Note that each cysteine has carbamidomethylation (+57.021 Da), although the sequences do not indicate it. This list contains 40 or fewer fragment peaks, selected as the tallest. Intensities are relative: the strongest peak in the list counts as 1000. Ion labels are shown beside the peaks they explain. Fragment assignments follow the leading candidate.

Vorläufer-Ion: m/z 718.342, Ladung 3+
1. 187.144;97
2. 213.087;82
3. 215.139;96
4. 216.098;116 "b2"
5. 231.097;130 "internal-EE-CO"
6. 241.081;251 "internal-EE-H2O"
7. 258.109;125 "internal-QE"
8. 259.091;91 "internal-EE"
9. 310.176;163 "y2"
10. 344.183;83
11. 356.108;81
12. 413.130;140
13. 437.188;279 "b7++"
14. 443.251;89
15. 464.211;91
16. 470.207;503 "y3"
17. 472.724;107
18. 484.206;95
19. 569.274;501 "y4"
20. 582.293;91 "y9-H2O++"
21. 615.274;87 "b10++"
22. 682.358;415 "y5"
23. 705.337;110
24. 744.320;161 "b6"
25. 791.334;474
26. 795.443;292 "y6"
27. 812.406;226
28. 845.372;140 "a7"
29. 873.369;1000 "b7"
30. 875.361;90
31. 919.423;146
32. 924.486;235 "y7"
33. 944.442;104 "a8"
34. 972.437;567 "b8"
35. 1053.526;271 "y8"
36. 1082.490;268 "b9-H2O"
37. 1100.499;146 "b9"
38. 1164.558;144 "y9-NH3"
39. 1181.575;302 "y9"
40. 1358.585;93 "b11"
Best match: SQERENEVQEELLVCYK, very strong, 99%
Mods: only the fixed ones
Monoisotopic mass: 2152.0106 Da
Bond coverage: 11 of 16
From protein: Uncharacterized protein (pdam_00001018, A0A3M6T619)
Residues: 2526-2542
Measured neutral mass: 2152.004 Da

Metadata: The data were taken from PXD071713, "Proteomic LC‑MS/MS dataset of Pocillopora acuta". Species sampled: Pocillopora acuta. The sample: material: whole larvae (pool of 10); time: stage 4 settler. Proteolysis: trypsin. Acquisition: HCD on Q Exactive HF.